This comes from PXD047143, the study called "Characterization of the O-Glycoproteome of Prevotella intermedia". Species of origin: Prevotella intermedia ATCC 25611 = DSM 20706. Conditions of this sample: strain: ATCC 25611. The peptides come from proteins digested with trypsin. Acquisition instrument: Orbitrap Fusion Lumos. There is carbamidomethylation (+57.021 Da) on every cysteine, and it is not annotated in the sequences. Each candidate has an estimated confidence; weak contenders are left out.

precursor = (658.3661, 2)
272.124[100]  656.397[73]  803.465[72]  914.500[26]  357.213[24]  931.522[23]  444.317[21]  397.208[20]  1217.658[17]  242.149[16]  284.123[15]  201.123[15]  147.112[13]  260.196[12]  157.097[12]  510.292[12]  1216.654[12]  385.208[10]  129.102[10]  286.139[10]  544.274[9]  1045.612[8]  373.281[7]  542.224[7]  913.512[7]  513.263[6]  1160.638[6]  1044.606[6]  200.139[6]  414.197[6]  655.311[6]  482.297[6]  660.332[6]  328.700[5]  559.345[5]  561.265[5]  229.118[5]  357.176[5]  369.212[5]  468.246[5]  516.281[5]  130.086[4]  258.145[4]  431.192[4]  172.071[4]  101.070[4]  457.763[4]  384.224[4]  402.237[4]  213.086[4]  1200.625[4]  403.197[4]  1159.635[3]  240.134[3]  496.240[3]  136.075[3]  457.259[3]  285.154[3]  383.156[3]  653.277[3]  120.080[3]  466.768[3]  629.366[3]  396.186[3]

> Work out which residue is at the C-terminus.
The residue is lysine (K).

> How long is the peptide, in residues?
Peptide length = 12 residues.

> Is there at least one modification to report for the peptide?
Negative.

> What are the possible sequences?
VGDLQFPDALLK
Probability correct: 99%
Other contenders: none found

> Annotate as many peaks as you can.
- 272.124: b3
- 656.397: y6
- 803.465: y7
- 914.500: y8-NH3
- 357.213: a4
- 931.522: y8
- 444.317: y4
- 397.208: internal-PDAL
- 1217.658: y11 13C
- 242.149: internal-LQ
- 284.123: internal-PDA
- 201.123: internal-DL-CO
- 147.112: y1
- 260.196: y2
- 157.097: b2
- 510.292: internal-PDALL
- 1216.654: y11
- 385.208: b4
- 129.102: a2
- 286.139: internal-GDL
- 1045.612: y9 13C
- 373.281: y3
- 913.512: y8-H2O
- 513.263: b5
- 1044.606: y9
- 414.197: internal-GDLQ
- 660.332: b6
- 328.700: y6++
- 559.345: y5
- 229.118: internal-DL
- 357.176: internal-DLQ
- 130.086: y1-NH3
- 431.192: internal-FPDA
- 101.070: immonium Q
- 402.237: y7++
- 213.086: internal-PD
- 1159.635: y10
- 496.240: b5-NH3
- 457.259: y8-H2O++
- 120.080: immonium F